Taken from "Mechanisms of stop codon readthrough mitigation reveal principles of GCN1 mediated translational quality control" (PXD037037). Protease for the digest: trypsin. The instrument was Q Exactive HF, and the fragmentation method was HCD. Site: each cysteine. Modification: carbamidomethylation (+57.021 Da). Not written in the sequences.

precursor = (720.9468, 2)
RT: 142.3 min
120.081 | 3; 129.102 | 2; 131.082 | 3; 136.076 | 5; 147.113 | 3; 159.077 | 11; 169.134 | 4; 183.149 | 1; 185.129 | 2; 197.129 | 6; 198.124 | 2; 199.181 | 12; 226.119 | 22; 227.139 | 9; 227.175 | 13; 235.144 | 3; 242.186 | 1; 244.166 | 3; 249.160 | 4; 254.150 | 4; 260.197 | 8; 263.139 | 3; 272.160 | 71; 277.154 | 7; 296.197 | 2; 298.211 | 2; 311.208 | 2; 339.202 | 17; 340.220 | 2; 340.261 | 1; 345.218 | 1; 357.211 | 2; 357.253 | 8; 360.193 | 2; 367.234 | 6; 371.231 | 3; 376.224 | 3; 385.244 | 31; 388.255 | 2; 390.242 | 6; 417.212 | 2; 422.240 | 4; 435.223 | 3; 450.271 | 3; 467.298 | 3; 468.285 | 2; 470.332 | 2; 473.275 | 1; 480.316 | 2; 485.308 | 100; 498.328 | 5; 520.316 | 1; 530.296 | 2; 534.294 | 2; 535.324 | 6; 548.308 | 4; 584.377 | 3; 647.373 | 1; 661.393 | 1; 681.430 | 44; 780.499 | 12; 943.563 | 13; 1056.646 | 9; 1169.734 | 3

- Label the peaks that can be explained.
  147.113: y1 +K
260.197: y2 +L
388.255: y3 +Q
485.308: y4 +P
584.377: y5 +V
681.430: y6 +P
780.499: y7 +V
943.563: y8 +Y
1056.646: y9 +I
1169.734: y10 +I
159.077: b2 +SA
272.160: b3 +I
385.244: b4 +I
498.328: b5 +I
661.393: b6 +Y
129.102: y1-H2O
242.186: y2-H2O
371.231: y3-NH3
467.298: y4-H2O
468.285: y4-NH3
520.316: y9-NH3^2+
254.150: b3-H2O
367.234: b4-H2O
480.316: b5-H2O
131.082: a2
244.166: a3
357.253: a4
470.332: a5
169.134: int VP-CO
185.129: int AI
197.129: int VP
198.124: int PQ-CO
199.181: int II-CO
226.119: int PQ
227.175: int II
235.144: int YV-CO
249.160: int IY-CO
263.139: int YV
277.154: int IY
296.197: int VPV
298.211: int AII
339.202: int PQL
340.261: int III
360.193: int YVP
376.224: int IYV
390.242: int IIY
422.240: int PVPQ
473.275: int IYVP
535.324: int PVPQL
136.076: Imm-Y

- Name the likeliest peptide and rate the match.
  1) SAIIIYVPVPQLK [0.99]

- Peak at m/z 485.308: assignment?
  m/z 485.308 is due to y4, that is, the last 4 residues (PQLK), charge 1+.

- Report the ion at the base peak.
  The peak at m/z 485.308 comes from y4, that is, the last 4 residues (PQLK), charge 1+.